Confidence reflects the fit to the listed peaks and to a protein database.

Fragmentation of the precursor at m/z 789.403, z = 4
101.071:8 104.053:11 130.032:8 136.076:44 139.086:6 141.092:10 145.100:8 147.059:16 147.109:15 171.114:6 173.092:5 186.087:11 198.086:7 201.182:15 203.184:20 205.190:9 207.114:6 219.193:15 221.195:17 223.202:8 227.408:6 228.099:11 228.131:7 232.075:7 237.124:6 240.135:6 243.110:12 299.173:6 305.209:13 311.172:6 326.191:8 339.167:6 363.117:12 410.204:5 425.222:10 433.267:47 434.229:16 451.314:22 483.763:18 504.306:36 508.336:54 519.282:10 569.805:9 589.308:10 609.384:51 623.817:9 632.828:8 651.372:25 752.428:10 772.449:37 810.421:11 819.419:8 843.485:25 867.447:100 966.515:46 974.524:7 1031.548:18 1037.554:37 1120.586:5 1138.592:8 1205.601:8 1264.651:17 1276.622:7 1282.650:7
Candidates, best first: {"[+304.2054]-QAFTDVATGSLGQGLGAAC[+71.0371]GMAYTGK[+304.2054]": 0.70}
Fragment matches:
101.071	Imm-Q
104.053	Imm-M
136.076	Imm-Y
171.114	int. VA
173.092	int. AT
186.087	int. GQ
228.131	int. GLG
232.075	int. C[+71.0371]G
305.209	intact tag
363.117	int. C[+71.0371]GM
433.267	b1
451.314	y1
504.306	b2
508.336	y2
609.384	y3
651.372	b3
752.428	b4
772.449	y4
843.485	y5
867.447	b5
966.515	b6
974.524	y6
1031.548	y7
1037.554	b7
1120.586	b8-H2O
1138.592	b8
1205.601	y8
1264.651	b10-H2O
1276.622	y9
1282.650	b10

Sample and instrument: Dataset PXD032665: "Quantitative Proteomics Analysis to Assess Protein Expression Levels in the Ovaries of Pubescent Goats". Species: Capra hircus. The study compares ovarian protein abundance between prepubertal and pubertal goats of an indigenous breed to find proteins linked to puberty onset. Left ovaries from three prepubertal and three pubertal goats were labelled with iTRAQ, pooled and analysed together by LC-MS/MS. Recorded for this sample: strain: Anhui white goat; material: ovary; itraq mix: prepubertal and pubertal ovaries. The sample was digested using trypsin. These spectra were measured on Q Exactive HF.